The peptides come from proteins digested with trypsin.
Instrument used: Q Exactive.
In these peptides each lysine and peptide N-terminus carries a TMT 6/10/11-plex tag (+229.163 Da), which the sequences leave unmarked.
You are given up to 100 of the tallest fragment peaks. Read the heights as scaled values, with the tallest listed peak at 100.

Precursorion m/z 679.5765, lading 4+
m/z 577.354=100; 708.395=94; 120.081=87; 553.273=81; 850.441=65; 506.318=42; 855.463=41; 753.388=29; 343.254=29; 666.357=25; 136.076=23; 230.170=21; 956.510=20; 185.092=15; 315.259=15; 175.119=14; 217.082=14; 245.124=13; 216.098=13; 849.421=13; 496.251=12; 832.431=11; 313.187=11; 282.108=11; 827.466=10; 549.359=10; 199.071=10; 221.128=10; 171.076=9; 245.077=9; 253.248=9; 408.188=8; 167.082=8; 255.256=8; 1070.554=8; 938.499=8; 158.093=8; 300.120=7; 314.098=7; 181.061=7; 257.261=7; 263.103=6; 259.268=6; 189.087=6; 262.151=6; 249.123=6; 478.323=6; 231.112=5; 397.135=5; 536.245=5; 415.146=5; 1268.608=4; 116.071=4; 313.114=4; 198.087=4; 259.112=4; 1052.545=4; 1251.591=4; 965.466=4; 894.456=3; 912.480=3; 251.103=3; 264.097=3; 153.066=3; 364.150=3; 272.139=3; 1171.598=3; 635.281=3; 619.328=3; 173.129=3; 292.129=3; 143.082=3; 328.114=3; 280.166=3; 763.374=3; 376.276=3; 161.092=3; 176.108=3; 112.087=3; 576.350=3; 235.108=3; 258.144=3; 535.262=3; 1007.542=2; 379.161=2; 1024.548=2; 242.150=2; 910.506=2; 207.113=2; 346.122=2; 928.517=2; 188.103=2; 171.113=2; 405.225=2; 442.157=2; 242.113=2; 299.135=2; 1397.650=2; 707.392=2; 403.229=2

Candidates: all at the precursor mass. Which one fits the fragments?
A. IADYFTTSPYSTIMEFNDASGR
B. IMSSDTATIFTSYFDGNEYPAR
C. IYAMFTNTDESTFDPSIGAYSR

C = IYAMFTNTDESTFDPSIGAYSR. The matched b and y ions number 2 for A, 3 for B and 16 for C.

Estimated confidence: 99%
Fragment annotation:
175.119 y1
262.151 y2
496.251 y4
553.273 y5
666.357 y6
753.388 y7
850.441 y8
965.466 y9
343.254 b1
506.318 b2
577.354 b3
708.395 b4
855.463 b5
956.510 b6
1070.554 b7
1171.598 b8
158.093 y1-NH3
245.124 y2-NH3
408.188 y3-NH3
535.262 y5-H2O
536.245 y5-NH3
832.431 y8-H2O
938.499 b6-H2O
1052.545 b7-H2O
1268.608 b9-H2O
1397.650 b10-H2O
315.259 a1
478.323 a2
549.359 a3
827.466 a5
928.517 a6
161.092 internal ST-CO
167.082 internal PS-H2O
171.076 internal ST-H2O
171.113 internal IG
185.092 internal PS
188.103 internal TN-CO
189.087 internal ST
198.087 internal TN-H2O
199.071 internal TD-H2O
207.113 internal YA-CO
216.098 internal TN
217.082 internal TD
221.128 internal FT-CO
231.112 internal FT-H2O
235.108 internal YA
242.150 internal IGA
245.077 internal DE
249.123 internal FT
251.103 internal YS
258.144 internal SIG
263.103 internal FD
282.108 internal DPS-H2O
292.129 internal GAY
300.120 internal DPS
328.114 internal TDE-H2O
346.122 internal TDE
364.150 internal TFD
379.161 internal GAYS
112.087 R-NH3 immonium
120.081 F immonium
136.076 Y immonium
230.170 whole tag